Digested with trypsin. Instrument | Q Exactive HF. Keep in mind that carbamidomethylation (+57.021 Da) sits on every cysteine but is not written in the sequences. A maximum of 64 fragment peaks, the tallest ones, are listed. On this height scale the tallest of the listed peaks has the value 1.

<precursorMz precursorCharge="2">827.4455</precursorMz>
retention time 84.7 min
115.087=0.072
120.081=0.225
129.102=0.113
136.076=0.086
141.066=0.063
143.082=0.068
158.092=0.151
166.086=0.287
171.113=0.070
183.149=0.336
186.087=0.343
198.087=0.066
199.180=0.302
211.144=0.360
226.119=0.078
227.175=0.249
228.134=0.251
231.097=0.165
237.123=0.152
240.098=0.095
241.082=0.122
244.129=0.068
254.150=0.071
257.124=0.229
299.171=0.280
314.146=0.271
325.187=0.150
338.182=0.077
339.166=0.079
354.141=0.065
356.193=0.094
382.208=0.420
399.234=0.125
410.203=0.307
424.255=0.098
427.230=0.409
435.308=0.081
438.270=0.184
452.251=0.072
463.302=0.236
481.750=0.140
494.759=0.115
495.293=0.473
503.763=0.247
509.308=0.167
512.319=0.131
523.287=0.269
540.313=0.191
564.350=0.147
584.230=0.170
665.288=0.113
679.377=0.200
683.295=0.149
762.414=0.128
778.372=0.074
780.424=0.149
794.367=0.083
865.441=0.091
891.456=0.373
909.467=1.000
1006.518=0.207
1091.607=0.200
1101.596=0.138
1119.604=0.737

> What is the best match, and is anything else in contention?
IIVHTDTEPLINAAF
Confidence: 0.99
Could also be: none in contention

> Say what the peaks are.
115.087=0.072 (n/a)
120.081=0.225 (Imm-F)
129.102=0.113 (n/a)
136.076=0.086 (n/a)
141.066=0.063 (n/a)
143.082=0.068 (n/a)
158.092=0.151 (n/a)
166.086=0.287 (y1)
171.113=0.070 (n/a)
183.149=0.336 (n/a)
186.087=0.343 (n/a)
198.087=0.066 (n/a)
199.180=0.302 (a2)
211.144=0.360 (n/a)
226.119=0.078 (n/a)
227.175=0.249 (b2)
228.134=0.251 (n/a)
231.097=0.165 (n/a)
237.123=0.152 (y2)
240.098=0.095 (n/a)
241.082=0.122 (n/a)
244.129=0.068 (n/a)
254.150=0.071 (n/a)
257.124=0.229 (internal NAA)
299.171=0.280 (internal INA)
314.146=0.271 (n/a)
325.187=0.150 (n/a)
338.182=0.077 (internal VHT)
339.166=0.079 (n/a)
354.141=0.065 (internal HTD)
356.193=0.094 (n/a)
382.208=0.420 (n/a)
399.234=0.125 (n/a)
410.203=0.307 (n/a)
424.255=0.098 (n/a)
427.230=0.409 (n/a)
435.308=0.081 (a4)
438.270=0.184 (internal PLIN)
452.251=0.072 (n/a)
463.302=0.236 (b4)
481.750=0.140 (n/a)
494.759=0.115 (b9-18^2+)
495.293=0.473 (n/a)
503.763=0.247 (b9^2+)
509.308=0.167 (internal PLINA)
512.319=0.131 (n/a)
523.287=0.269 (n/a)
540.313=0.191 (n/a)
564.350=0.147 (b5)
584.230=0.170 (n/a)
665.288=0.113 (n/a)
679.377=0.200 (b6)
683.295=0.149 (n/a)
762.414=0.128 (b7-18)
778.372=0.074 (n/a)
780.424=0.149 (b7)
794.367=0.083 (n/a)
865.441=0.091 (n/a)
891.456=0.373 (b8-18)
909.467=1.000 (b8)
1006.518=0.207 (b9)
1091.607=0.200 (a10)
1101.596=0.138 (b10-18)
1119.604=0.737 (b10)